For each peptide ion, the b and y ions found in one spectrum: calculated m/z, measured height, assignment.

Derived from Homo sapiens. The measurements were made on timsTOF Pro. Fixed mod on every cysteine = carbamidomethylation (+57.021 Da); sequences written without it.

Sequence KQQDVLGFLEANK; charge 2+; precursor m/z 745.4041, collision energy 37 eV
<peaks>
	261.156=81 <y2>
	332.193=62 <y3>
	385.219=47 <b3>
	461.235=84 <y4>
	500.246=74 <b4>
	574.320=82 <y5>
	599.315=69 <b5>
	712.399=36 <b6>
	721.388=61 <y6>
	769.420=100 <b7>
	778.409=66 <y7>
	891.493=75 <y8>
	916.489=97 <b8>
	990.562=31 <y9>
	1029.573=99 <b9>
	1105.589=84 <y10>
	1158.615=53 <b10>
	1229.652=36 <b11>
	1233.647=40 <y11>
	1343.695=23 <b12>
	1361.706=21 <y12>
</peaks>

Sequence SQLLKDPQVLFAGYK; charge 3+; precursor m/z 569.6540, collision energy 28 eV
<peaks>
	216.098=68 <b2>
	293.155=63 <y5^2>
	367.198=66 <y3>
	438.235=52 <y4>
	511.787=60 <y9^2>
	585.303=27 <y5>
	633.348=100 <y11^2>
	685.388=43 <b6>
	689.890=34 <y12^2>
	698.387=58 <y6>
	699.393=49 <b13^2>
	746.432=62 <y13^2>
	797.456=39 <y7>
	910.499=44 <b8>
	925.514=51 <y8>
	1009.568=57 <b9>
	1022.567=38 <y9>
	1137.594=46 <y10>
</peaks>

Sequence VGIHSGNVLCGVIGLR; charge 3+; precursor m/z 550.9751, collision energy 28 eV
<peaks>
	270.181=62 <b3>
	407.240=100 <b4>
	458.309=30 <y4>
	494.272=43 <b5>
	550.816=5 <y10^2>
	551.294=58 <b6>
	557.377=48 <y5>
	614.398=48 <y6>
	665.337=93 <b7>
	764.405=46 <b8>
	774.429=78 <y7>
	776.425=65 <y15^2>
	877.489=25 <b9>
	887.513=51 <y8>
	1094.541=27 <b11>
</peaks>

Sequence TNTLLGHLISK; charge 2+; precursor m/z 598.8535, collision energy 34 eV
<peaks>
	216.098=46 <b2>
	317.146=38 <b3>
	460.313=34 <y4>
	543.314=37 <b5>
	597.372=56 <y5>
	654.393=53 <y6>
	737.394=39 <b7>
	767.477=100 <y7>
	880.561=56 <y8>
	963.562=30 <b9>
	981.609=21 <y9>
</peaks>

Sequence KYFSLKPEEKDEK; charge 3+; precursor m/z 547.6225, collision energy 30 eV
<peaks>
	276.155=100 <y2>
	292.166=44 <b2>
	391.182=48 <y3>
	437.711=76 <y7^2>
	519.277=23 <y4>
	639.350=34 <b5>
	648.320=58 <y5>
	675.351=47 <y11^2>
	683.356=44 <b11^2>
	756.883=50 <y12^2>
	767.445=17 <b6>
	777.362=20 <y6>
	874.415=72 <y7>
	1002.510=30 <y8>
	1122.583=4 <b9>
</peaks>